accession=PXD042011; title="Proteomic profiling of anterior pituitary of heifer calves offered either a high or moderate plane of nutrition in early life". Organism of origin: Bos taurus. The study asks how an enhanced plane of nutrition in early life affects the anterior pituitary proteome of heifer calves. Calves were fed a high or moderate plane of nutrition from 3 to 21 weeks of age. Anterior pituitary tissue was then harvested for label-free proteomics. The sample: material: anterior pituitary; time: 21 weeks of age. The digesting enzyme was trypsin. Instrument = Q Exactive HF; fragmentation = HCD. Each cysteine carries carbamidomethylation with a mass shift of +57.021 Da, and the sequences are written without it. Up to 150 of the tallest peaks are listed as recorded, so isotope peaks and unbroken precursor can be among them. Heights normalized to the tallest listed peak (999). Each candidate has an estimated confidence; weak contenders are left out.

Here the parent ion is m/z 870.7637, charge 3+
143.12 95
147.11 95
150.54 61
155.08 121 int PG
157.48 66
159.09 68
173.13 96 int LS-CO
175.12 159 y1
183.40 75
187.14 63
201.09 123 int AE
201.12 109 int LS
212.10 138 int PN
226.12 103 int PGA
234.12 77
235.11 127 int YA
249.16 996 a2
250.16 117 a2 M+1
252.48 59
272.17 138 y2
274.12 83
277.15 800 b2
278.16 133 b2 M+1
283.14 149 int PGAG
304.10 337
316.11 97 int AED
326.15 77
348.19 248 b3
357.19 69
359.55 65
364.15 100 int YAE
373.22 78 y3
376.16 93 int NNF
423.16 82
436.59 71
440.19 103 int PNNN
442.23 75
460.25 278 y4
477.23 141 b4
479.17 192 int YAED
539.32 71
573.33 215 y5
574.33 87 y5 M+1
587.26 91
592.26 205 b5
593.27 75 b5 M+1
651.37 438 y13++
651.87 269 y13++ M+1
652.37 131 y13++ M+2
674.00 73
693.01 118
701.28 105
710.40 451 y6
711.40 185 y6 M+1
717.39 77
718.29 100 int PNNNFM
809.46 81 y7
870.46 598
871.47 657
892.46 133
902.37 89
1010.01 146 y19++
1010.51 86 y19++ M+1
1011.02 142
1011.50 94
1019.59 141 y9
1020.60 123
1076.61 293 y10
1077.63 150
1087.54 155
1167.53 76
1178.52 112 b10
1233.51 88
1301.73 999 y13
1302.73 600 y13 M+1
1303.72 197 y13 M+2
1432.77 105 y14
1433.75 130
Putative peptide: IYAEDPNNNFMPGAGPLVHLSTPR (confident, 99%)
Molecular formula: C116H176N32O35S | Precursor error: -0.1 ppm | Cleavages seen: 15 of 23 | Protein match: Methylcrotonoyl-CoA carboxylase subunit alpha, mitochondrial (MCCC1, E1BGC1) | Location: 410-433 | Precursor neutral mass: 2609.269 Da